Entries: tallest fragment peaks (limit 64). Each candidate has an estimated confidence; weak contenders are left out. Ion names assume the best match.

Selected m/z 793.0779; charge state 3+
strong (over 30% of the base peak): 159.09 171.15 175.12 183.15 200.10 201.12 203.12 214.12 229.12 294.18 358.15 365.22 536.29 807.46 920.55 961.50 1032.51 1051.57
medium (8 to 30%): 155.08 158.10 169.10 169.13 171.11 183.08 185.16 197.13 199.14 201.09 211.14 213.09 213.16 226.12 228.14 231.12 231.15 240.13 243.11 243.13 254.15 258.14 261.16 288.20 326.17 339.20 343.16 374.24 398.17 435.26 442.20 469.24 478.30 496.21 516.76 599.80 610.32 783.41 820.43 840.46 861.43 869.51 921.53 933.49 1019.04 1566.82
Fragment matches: 294.18 y2 +FK, 365.22 y3 +A, 478.30 y4 +L, 807.46 y7 +ESL, 920.55 y8 +L, 1051.57 y9 +M, 783.41 y14++, 961.50 y17++ +GWI, 214.12 b3 +AAA, 231.15 y4-NH3++, 496.21 b6-NH3, 358.15 NGW internal, 159.09 Imm-W
Candidate sequences: {"AAAQNGWIDGDKVMLESLLAFK": "90%"}
Theoretical neutral mass: 2376.2148 Da
Cleavages seen: 9 of 21
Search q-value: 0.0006
Protein: Delta-aminolevulinic acid dehydratase (hemB, Q5LRP9)

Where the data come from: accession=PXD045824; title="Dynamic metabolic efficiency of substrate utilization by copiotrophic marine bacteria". The study covers Alteromonas macleodii and Ruegeria pomeroyi DSS-3. Recorded for this sample: strain: DSS-3; material: cells; medium: acetate. The digesting enzyme was trypsin. Mass spectrometer used: Orbitrap Fusion.